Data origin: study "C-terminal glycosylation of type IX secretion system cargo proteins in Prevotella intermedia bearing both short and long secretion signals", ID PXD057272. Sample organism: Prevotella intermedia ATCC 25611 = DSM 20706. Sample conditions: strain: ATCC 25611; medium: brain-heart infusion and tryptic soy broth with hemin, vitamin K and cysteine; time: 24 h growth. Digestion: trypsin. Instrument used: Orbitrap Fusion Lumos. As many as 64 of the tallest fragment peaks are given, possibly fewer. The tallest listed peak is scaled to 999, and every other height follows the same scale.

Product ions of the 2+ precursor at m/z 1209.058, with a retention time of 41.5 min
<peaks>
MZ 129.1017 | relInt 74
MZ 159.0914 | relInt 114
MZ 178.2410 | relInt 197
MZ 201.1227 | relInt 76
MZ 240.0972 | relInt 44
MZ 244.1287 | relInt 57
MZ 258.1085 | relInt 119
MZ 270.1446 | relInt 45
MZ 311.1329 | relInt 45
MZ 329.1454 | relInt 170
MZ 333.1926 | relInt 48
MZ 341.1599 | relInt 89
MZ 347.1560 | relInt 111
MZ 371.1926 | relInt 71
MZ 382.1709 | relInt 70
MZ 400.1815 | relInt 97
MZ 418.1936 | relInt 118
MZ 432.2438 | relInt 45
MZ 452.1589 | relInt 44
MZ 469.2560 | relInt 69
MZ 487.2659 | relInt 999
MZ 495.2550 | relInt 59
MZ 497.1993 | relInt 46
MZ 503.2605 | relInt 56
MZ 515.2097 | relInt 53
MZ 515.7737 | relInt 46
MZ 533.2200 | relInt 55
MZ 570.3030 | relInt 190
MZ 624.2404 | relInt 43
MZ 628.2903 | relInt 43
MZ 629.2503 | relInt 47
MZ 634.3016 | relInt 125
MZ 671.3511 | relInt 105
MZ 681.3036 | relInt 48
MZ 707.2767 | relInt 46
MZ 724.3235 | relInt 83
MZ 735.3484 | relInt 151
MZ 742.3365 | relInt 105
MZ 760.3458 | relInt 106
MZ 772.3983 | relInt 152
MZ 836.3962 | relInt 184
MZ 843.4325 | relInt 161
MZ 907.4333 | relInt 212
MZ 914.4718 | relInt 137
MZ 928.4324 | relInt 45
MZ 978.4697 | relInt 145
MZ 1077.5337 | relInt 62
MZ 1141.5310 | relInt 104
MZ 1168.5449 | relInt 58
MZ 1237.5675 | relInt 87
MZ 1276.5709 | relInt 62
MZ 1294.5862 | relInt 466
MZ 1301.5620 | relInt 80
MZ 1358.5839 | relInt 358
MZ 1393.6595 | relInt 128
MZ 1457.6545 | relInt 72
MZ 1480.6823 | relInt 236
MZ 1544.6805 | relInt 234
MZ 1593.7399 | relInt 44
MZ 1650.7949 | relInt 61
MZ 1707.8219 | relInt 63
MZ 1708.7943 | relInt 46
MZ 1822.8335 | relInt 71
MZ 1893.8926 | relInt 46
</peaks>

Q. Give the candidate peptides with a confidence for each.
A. ISSTAADGGLSVGC[Carbamidomethyl]YAATTM[Oxidation]PGWK
Reliability: near certain

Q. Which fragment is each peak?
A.
333.1926: y2
487.2659: y4
634.3016: y5
735.3484: y6
836.3962: y7
907.4333: y8
978.4697: y9
1141.5310: y10
1301.5620: y11
1358.5839: y12
1457.6545: y13
1544.6805: y14
201.1227: b2
760.3458: b9
1276.5709: b14
129.1017: y1-H2O
469.2560: y4-H2O
570.3030: y5-CH4SO
671.3511: y6-CH4SO
772.3983: y7-CH4SO
843.4325: y8-CH4SO
914.4718: y9-CH4SO
1077.5337: y10-CH4SO
1237.5675: y11-CH4SO
1294.5862: y12-CH4SO
1393.6595: y13-CH4SO
1480.6823: y14-CH4SO
1650.7949: y16-CH4SO
1707.8219: y17-CH4SO
1822.8335: y18-CH4SO
270.1446: b3-H2O
371.1926: b4-H2O
628.2903: b7-H2O
742.3365: b9-H2O
244.1287: int. TAA
258.1085: int. AAD
341.1599: int. PGW
347.1560: int. SSTA
452.1589: int. GC[Carbamidomethyl]YA
159.0914: imm(W)